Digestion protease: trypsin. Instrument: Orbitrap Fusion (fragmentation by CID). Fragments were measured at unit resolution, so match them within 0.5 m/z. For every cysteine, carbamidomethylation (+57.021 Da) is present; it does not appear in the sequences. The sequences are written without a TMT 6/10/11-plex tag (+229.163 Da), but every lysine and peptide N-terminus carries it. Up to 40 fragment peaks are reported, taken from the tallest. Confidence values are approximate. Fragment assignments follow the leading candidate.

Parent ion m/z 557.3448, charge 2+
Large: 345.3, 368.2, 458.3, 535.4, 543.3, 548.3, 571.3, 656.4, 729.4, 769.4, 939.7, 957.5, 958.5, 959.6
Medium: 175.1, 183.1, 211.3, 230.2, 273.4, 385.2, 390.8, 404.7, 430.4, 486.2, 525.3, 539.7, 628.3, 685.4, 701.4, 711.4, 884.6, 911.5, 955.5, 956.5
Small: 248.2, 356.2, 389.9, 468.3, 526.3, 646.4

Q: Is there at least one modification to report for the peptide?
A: No, none.

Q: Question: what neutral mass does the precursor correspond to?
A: 1112.675 Da, calculated as (m/z − 1.00728) × 2.

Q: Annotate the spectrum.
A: {"y1": 175.1, "b1": 345.3, "y3-NH3": 368.2, "y3": 385.2, "a2": 430.4, "b2": 458.3, "y4-H2O": 468.3, "y4": 486.2, "y5-H2O": 525.3, "y5": 543.3, "precursor-H2O++": 548.3, "b3": 571.3, "b4": 628.3, "y6": 656.4, "a5": 701.4, "b5-H2O": 711.4, "b5": 729.4, "y7": 769.4, "a7": 911.5, "b7": 939.7}

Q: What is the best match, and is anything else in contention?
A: DLIGTPLR [99%]

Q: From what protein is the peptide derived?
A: leucine--tRNA ligase (PAPYR_1880, A0ABQ8URH5), residues 390 to 397.

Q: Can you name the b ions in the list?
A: b1, b2, b3, b4, b5 and b7.

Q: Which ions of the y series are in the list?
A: y1, y3, y4, y5, y6 and y7.